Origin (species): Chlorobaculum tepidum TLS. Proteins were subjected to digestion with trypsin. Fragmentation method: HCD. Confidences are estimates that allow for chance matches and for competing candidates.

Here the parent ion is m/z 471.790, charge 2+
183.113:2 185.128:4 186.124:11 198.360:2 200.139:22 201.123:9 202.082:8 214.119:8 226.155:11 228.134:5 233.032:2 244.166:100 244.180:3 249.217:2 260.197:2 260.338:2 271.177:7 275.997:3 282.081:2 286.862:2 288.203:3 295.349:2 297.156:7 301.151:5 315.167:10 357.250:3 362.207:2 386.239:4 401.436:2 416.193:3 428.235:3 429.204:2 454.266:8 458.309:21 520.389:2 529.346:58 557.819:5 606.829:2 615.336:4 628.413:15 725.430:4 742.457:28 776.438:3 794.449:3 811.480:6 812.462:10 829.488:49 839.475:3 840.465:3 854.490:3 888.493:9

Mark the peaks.
288.203 -> y2, 458.309 -> y4, 529.346 -> y5, 628.413 -> y6, 742.457 -> y7, 829.488 -> y8, 201.123 -> b2, 315.167 -> b3, 271.177 -> y2-NH3, 725.430 -> y7-NH3, 811.480 -> y8-H2O, 812.462 -> y8-NH3, 183.113 -> b2-H2O, 297.156 -> b3-H2O, 186.124 -> int NV-CO, 202.082 -> int SN, 214.119 -> int NV, 228.134 -> int VAG, 301.151 -> int SNV

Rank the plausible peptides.
  ISNVAGIIR [firm]

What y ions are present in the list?
y2, y4, y5, y6, y7 and y8.

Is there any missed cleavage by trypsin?
No site was missed.